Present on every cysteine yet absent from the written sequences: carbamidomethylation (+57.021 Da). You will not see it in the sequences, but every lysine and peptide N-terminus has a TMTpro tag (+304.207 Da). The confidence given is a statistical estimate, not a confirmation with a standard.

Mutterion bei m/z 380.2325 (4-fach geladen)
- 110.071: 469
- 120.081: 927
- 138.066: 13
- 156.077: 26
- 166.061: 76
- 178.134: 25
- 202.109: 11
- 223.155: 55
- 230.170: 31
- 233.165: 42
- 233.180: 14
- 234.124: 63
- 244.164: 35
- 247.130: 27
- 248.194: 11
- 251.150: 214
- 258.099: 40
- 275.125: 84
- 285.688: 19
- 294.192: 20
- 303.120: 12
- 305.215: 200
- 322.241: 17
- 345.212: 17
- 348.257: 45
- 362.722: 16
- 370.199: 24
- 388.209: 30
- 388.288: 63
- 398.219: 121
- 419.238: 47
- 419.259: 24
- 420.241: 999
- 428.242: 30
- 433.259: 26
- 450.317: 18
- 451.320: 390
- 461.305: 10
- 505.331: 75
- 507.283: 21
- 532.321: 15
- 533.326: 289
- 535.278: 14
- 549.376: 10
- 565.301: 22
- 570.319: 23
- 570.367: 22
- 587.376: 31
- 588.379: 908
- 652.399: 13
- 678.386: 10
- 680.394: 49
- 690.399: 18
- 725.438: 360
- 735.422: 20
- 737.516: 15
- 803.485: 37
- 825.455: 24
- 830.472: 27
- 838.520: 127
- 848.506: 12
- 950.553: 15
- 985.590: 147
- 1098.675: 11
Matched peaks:
mz,ion
451.32,y1 +K
588.38,y2 +H
725.44,y3 +H
838.52,y4 +L
985.59,y5 +F
1098.68,y6 +L
420.24,b1 +D
533.33,b2 +L
680.39,b3 +F
570.37,y2-H2O
505.33,a2
652.40,a3
223.16,internal LH-CO
247.13,internal HH-CO
251.15,internal LH
275.13,internal HH
388.21,internal LHH
398.22,internal FLH
535.28,internal FLHH
110.07,imm H
120.08,imm F
305.22,cleaved tag
Hits:
  DLFLHHK, 99%
Elemental formula: C59[13C]14H114N14[15N]4O16
Monoisotopic mass: 1516.9011 Da
Mass error: -0.2 ppm
Protein: Secretagogin (Scgn, Q6R556)
Position in protein: 136-142
Order not shown by the fragments: none

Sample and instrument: The sample was obtained from Rattus norvegicus. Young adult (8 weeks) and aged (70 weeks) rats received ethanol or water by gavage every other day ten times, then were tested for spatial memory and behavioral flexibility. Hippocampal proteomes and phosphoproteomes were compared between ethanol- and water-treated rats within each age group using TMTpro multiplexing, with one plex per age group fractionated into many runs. Sample details: material: hippocampus; time: young adult (8 weeks old at start); tmt mix: ethanol gavage and water gavage rats; fraction: 12. Protein cleavage by trypsin. Instrument for these spectra: Q Exactive HF.